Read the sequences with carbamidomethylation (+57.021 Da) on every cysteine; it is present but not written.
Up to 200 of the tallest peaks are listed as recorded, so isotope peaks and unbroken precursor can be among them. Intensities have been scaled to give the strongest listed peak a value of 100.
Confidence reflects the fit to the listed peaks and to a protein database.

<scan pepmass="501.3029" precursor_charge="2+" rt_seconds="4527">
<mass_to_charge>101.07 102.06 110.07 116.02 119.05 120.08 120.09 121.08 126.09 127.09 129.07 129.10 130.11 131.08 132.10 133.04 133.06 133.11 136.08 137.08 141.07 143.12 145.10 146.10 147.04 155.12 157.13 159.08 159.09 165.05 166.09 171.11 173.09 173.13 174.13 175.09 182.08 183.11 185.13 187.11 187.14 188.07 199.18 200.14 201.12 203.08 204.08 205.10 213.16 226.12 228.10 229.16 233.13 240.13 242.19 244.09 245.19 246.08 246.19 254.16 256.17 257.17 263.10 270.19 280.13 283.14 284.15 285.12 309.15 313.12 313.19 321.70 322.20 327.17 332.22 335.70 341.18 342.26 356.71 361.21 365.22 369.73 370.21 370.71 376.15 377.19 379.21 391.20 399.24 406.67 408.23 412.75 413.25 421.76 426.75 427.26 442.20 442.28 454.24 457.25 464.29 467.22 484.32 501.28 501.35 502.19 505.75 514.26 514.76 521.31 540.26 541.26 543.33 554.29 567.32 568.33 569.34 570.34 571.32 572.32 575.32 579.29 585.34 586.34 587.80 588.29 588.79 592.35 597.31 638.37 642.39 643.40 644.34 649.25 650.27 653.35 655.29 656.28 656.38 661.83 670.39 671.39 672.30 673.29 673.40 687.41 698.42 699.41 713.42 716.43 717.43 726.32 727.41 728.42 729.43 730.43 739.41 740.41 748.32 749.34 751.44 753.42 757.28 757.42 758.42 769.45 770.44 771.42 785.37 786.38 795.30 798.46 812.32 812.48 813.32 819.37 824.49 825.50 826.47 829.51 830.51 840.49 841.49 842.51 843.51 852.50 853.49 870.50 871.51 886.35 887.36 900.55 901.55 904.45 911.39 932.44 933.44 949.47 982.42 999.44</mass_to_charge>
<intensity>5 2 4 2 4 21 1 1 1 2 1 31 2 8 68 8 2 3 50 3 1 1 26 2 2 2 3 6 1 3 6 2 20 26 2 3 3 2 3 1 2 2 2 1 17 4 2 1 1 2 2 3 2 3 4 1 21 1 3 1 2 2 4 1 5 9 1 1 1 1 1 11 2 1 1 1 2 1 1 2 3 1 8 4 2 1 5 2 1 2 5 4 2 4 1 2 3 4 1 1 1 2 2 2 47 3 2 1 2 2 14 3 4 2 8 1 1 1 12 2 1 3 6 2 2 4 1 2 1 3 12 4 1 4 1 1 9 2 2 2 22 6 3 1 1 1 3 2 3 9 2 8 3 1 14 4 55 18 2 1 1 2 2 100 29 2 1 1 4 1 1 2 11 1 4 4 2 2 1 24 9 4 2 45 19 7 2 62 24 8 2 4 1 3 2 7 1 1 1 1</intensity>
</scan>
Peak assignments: 132.10 -> y1; 245.19 -> y2; 332.22 -> y3; 716.43 -> y6; 829.51 -> y7; 900.55 -> y8; 173.09 -> b2; 442.28 -> b4; 571.32 -> b5; 670.39 -> b6; 335.70 -> b6^2; 757.42 -> b7; 379.21 -> b7^2; 870.50 -> b8; 698.42 -> y6-H2O; 554.29 -> b5-NH3; 739.41 -> b7-H2O; 370.21 -> b7-H2O^2; 852.50 -> b8-H2O; 426.75 -> b8-H2O^2; 145.10 -> a2; 543.33 -> a5; 642.39 -> a6; 729.43 -> a7; 842.51 -> a8; 157.13 -> AI-CO internal; 173.13 -> SL-CO internal; 183.11 -> SL-H2O internal; 185.13 -> AI internal; 187.11 -> VS internal; 201.12 -> SL internal; 399.24 -> IRE internal; 102.06 -> imm E; 133.11 -> y1 M+1; 146.10 -> a2 M+1; 174.13 -> SL-CO internal M+1; 246.19 -> y2 M+1; 370.71 -> b7-H2O^2 M+1; 572.32 -> b5 M+1; 643.40 -> a6 M+1; 671.39 -> b6 M+1; 717.43 -> y6 M+1; 730.43 -> a7 M+1; 740.41 -> b7-H2O M+1; 758.42 -> b7 M+1; 830.51 -> y7 M+1; 843.51 -> a8 M+1; 871.51 -> b8 M+1; 901.55 -> y8 M+1
Plausible peptides:
1. TAIREVSLL	almost certain, 99%
Modifications: none; Elemental formula: C44H80N12O14; Calculated monoisotopic mass: 1000.5917 Da; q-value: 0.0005; Measured neutral mass: 1000.591 Da; Termini: one end was not made by the enzyme; Order not shown by the fragments: none

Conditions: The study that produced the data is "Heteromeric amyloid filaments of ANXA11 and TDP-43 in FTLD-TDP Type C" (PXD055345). The sample derives from Homo sapiens. Enzyme used for proteolysis: chymotrypsin. Instrument = Q Exactive Plus; fragmentation = HCD.